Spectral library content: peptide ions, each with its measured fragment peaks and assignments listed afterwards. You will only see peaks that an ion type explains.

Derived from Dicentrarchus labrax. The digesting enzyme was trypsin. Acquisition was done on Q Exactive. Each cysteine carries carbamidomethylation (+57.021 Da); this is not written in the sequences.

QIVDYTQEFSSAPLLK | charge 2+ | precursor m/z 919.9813
129.102  17 y1-H2O
130.086  10 y1-NH3
136.076  26 imm(Y)
147.113  18 y1
183.149  9 internal-PL-CO
185.165  18 internal-IV-CO
211.144  16 internal-PL
213.160  7 internal-IV
214.155  83 a2
215.103  19 internal-VD
224.140  18 b2-H2O
242.150  34 b2
258.109  9 internal-QE
260.197  20 y2
323.208  10 b3-H2O
324.192  17 b3-NH3
324.228  13 internal-PLL
341.219  9 b3
438.235  22 b4-H2O
439.216  21 b4-NH3
456.246  17 b4
470.334  100 y4
541.371  17 y5
628.404  11 y6
715.434  29 y7
862.503  29 y8
911.474  9 precursor-NH3^2
959.448  8 b8-H2O
991.547  23 y9
1102.582  10 y10-NH3
1119.607  15 y10
1220.653  35 y11
1383.716  11 y12
1498.743  20 y13
1597.808  12 y14
1598.815  13 y14 M+1
Reliability: 99%

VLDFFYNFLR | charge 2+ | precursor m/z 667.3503
120.081  100 imm(F)
136.076  35 imm(Y)
175.119  14 y1
185.165  65 a2
201.123  5 internal-LD-CO
213.160  25 b2
229.118  7 internal-LD
235.107  11 internal-DF-CO
263.102  6 internal-DF
267.149  5 internal-FF-CO
271.175  4 y2-NH3
278.112  7 internal-YN
283.144  6 internal-FY-CO
288.203  4 y2
295.143  4 internal-FF
311.138  4 internal-FY
328.186  24 b3
376.186  4 internal-LDF
410.171  5 internal-DFF
425.181  10 internal-FYN
435.269  6 y3
549.313  11 y4
712.376  30 y5
859.445  32 y6
1006.513  27 y7
1121.541  46 y8
1234.614  7 y9
Reliability: 99%

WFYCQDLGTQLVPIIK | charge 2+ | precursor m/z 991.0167
136.076  9 imm(Y)
147.113  7 y1
159.091  6 imm(W)
183.149  10 internal-PI-CO
211.144  20 internal-PI
242.186  3 y2-H2O
260.197  22 y2
287.135  2 internal-GTQ
289.097  6 internal-CQ
296.106  1 internal-YC-CO
306.160  27 a2
324.101  7 internal-YC
324.228  9 internal-PII
334.154  21 b2
373.281  3 y3
400.218  4 internal-LGTQ
404.123  7 internal-CQD
470.333  100 y4
471.169  2 internal-FYC
497.215  5 b3
517.208  2 internal-CQDL
567.186  7 internal-YCQD
569.402  8 y5
657.248  2 b4
682.485  3 y6
810.543  2 y7
883.309  3 b6-NH3
900.329  3 b6
911.590  4 y8
968.613  15 y9
1013.415  2 b7
1081.699  7 y10
1196.723  7 y11
1307.756  3 y12-NH3
1324.783  4 y12
1484.814  5 y13
1647.879  4 y14
Reliability: 99%

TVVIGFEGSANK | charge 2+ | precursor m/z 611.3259
86.097  100 imm(L/I)
87.056  10 imm(N)
120.081  49 imm(F)
129.102  58 y1-H2O
130.086  35 y1-NH3
147.113  50 y1
173.129  68 a2
201.123  58 b2
261.155  16 y2
300.191  17 b3
419.229  8 y4
476.247  7 y5
605.289  7 y6
617.361  12 b6
809.377  29 y8
922.460  11 y9
1021.531  10 y10
Reliability: 99%